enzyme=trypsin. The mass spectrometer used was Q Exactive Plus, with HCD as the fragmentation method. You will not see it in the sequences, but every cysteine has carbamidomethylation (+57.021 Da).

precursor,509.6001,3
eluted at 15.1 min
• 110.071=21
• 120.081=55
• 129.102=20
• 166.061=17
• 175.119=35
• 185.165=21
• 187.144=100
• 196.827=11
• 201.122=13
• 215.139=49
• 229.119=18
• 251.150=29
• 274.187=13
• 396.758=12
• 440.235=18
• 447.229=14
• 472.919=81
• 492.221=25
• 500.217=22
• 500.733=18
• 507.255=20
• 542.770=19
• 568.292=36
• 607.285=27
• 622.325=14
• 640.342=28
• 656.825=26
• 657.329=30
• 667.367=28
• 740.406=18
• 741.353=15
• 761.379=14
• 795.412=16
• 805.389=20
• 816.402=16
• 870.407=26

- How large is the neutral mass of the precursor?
  1525.778 Da. Working: subtract the proton mass 1.00728 from the m/z, then multiply by 3.

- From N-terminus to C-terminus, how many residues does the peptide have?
  The peptide has 14 residues.

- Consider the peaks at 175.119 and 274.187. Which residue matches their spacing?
  A gap of 99.068 fits valine (V), residue mass 99.068.

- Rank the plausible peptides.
  TLVEASGEHTVEVR - 99%

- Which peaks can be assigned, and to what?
  110.07 imm. H, 175.12 y1, 187.14 a2, 215.14 b2, 274.19 y2, 507.26 y9 2+, 542.77 y10 2+, 607.29 y11 2+, 656.83 y12 2+, 657.33 y12 2+ M+1, 740.41 y6

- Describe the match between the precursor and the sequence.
  The error is +3.2 ppm relative to the theoretical m/z of 509.5985.

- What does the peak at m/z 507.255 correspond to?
  Ion y9 2+ is the peak at m/z 507.255: the last 9 residues (SGEHTVEVR), charge 2+.

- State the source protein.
  Lysine-specific demethylase 6B (KDM6B, O15054), residues 1233 to 1246.

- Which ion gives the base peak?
  For m/z 187.144, the assignment is a2: the first 2 residues (TL), charge 1+, minus CO.